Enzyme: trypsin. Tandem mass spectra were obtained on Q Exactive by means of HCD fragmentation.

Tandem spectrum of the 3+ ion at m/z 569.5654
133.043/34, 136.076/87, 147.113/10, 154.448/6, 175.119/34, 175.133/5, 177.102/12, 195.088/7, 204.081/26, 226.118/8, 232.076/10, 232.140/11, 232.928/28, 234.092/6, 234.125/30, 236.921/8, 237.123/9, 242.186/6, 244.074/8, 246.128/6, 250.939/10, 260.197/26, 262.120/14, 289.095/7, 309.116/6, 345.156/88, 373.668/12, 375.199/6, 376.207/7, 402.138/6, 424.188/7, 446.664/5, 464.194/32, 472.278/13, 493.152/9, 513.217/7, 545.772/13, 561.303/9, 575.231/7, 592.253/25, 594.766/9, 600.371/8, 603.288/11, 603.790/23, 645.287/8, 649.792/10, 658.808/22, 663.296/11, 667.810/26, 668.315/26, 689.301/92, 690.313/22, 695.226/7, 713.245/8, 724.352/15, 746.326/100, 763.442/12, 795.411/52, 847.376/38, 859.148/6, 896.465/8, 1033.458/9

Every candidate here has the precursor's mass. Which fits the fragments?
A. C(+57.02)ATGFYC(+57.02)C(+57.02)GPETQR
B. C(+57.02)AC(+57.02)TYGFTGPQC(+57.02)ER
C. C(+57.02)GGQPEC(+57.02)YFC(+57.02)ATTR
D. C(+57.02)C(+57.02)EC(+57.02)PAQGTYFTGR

Candidate B, C(+57.02)AC(+57.02)TYGFTGPQC(+57.02)ER. How many b and y ions match? 4 for A, 12 for B, 1 for C and 2 for D.

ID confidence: 99%
What each peak is:
* 175.119 = y1
* 464.194 = y3
* 592.253 = y4
* 689.301 = y5
* 345.156 = y5²⁺
* 746.326 = y6
* 373.668 = y6²⁺
* 847.376 = y7
* 424.188 = y7²⁺
* 232.076 = b2
* 493.152 = b4
* 713.245 = b6
* 575.231 = y4-NH3
* 1033.458 = y9-H2O
* 695.226 = b6-H2O
* 133.043 = a1
* 204.081 = a2
* 226.118 = internal-PQ
* 289.095 = internal-QC(+57.02)
* 136.076 = imm. Y